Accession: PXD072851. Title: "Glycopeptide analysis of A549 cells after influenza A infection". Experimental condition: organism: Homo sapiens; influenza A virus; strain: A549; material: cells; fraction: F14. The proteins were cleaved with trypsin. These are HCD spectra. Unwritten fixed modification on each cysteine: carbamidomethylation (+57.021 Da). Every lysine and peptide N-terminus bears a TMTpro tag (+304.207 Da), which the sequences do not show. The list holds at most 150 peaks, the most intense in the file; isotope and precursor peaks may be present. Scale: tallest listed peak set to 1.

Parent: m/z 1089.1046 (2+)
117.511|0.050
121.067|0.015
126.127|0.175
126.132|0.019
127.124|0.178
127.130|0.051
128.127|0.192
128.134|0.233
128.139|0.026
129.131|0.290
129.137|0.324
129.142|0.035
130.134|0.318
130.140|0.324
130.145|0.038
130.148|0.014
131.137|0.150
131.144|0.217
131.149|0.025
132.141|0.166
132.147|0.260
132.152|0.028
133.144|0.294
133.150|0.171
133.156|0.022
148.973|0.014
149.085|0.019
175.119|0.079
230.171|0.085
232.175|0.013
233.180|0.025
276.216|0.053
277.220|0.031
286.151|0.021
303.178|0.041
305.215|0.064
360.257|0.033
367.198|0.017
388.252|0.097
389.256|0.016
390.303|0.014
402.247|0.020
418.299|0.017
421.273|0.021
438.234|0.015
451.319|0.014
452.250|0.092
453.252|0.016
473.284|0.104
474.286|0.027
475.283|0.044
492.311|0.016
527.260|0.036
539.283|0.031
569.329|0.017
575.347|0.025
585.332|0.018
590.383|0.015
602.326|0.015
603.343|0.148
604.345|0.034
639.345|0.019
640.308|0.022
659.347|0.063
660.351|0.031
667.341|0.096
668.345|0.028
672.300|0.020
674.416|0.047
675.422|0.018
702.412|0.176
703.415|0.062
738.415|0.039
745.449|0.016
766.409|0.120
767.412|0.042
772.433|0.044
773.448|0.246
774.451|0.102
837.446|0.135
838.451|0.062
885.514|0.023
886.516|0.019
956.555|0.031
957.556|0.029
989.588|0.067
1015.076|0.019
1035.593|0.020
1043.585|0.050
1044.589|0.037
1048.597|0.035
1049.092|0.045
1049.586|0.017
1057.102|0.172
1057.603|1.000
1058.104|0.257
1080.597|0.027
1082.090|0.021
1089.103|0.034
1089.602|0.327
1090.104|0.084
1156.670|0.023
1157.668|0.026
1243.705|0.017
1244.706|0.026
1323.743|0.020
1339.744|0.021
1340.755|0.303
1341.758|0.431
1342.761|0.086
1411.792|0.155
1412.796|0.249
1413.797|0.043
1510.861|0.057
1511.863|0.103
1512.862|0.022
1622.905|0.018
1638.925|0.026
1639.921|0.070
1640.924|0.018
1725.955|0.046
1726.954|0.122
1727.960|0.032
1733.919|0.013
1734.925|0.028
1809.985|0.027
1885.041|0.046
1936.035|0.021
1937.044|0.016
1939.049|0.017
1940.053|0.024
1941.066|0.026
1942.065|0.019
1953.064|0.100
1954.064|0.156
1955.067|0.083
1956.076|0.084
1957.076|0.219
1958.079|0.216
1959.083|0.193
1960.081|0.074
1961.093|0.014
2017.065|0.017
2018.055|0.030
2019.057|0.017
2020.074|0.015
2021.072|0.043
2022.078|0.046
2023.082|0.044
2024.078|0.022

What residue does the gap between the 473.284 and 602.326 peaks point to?
The gap amounts to 129.042; the matching residue is glutamate (E) at residue mass 129.043.

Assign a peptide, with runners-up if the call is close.
M(+15.99)SQVAPSLSALIGEAVGAR (99%)

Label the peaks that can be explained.
175.119 (y1), 303.178 (y3), 402.247 (y4), 473.284 (y5), 602.326 (y6), 659.347 (y7), 772.433 (y8), 885.514 (y9), 956.555 (y10), 1043.585 (y11), 1156.670 (y12), 1243.705 (y13), 1340.755 (y14), 1411.792 (y15), 1510.861 (y16), 1638.925 (y17), 1725.955 (y18), 452.250 (b1), 539.283 (b2), 667.341 (b3), 766.409 (b4), 837.446 (b5), 286.151 (y3-NH3), 475.283 (b2-CH4SO), 603.343 (b3-CH4SO), 702.412 (b4-CH4SO), 773.448 (b5-CH4SO), 1640.924 (b14-CH4SO), 639.345 (a3), 738.415 (a4), 1057.102 (precursor-CH4SO++), 1080.597 (precursor-NH3++), 1089.103 (precursor++), 569.329 (internal-PSLSAL), 305.215 (tag ion), 126.127 (reporter ion), 126.132 (reporter ion), 127.124 (reporter ion), 127.130 (reporter ion), 128.127 (reporter ion), 128.134 (reporter ion), 128.139 (reporter ion), 129.131 (reporter ion), 129.137 (reporter ion), 129.142 (reporter ion), 130.134 (reporter ion), 130.140 (reporter ion), 130.145 (reporter ion), 130.148 (reporter ion), 131.137 (reporter ion), 131.144 (reporter ion), 131.149 (reporter ion), 132.141 (reporter ion), 132.147 (reporter ion), 132.152 (reporter ion), 133.144 (reporter ion), 133.150 (reporter ion), 133.156 (reporter ion), 453.252 (b1 M+1), 474.286 (y5 M+1), 604.345 (b3-CH4SO M+1), 660.351 (y7 M+1), 668.345 (b3 M+1), 703.415 (b4-CH4SO M+1), 767.412 (b4 M+1), 774.451 (b5-CH4SO M+1), 838.451 (b5 M+1), 886.516 (y9 M+1), 957.556 (y10 M+1), 1044.589 (y11 M+1), 1157.668 (y12 M+1), 1341.758 (y14 M+1), 1342.761 (y14 M+2), 1412.796 (y15 M+1), 1413.797 (y15 M+2), 1511.863 (y16 M+1), 1512.862 (y16 M+2)